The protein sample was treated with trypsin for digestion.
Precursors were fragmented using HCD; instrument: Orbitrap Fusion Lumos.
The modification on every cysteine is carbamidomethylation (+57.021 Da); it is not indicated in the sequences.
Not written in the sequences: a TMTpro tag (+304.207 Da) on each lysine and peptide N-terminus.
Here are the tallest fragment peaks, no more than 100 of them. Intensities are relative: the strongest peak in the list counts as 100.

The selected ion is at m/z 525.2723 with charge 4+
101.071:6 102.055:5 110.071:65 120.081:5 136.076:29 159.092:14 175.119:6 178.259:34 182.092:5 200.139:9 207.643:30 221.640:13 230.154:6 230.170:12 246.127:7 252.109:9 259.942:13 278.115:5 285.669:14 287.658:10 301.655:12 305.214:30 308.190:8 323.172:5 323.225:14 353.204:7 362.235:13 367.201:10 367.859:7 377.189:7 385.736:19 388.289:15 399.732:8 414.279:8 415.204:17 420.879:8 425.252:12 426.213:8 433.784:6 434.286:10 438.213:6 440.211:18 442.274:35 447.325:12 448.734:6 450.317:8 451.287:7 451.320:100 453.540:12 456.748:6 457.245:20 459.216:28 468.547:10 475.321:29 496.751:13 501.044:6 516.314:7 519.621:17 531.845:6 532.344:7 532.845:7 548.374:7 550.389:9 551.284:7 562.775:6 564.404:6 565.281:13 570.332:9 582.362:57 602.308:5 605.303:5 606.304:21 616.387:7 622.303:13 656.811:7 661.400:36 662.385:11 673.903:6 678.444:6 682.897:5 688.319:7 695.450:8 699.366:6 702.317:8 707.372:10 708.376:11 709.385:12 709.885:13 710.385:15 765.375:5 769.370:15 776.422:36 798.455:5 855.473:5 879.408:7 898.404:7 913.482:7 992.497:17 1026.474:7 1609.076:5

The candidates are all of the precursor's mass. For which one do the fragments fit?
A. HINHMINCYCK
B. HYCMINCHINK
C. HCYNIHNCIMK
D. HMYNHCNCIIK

C, which is HCYNIHNCIMK.

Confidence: 99%
Matched peaks: 110.071: immonium H, 136.076: immonium Y, 221.640: b1^2, 301.655: b2^2, 305.214: whole tag, 377.189: b6^3, 414.279: a1, 415.204: b7^3, 440.211: b4^2, 442.274: b1, 451.320: y1, 468.547: b8^3, 496.751: b5^2, 565.281: b6^2, 582.362: y2, 602.308: b2, 622.303: b7^2, 695.450: y3, 702.317: b8^2, 765.375: b3, 855.473: y4, 879.408: b4, 992.497: b5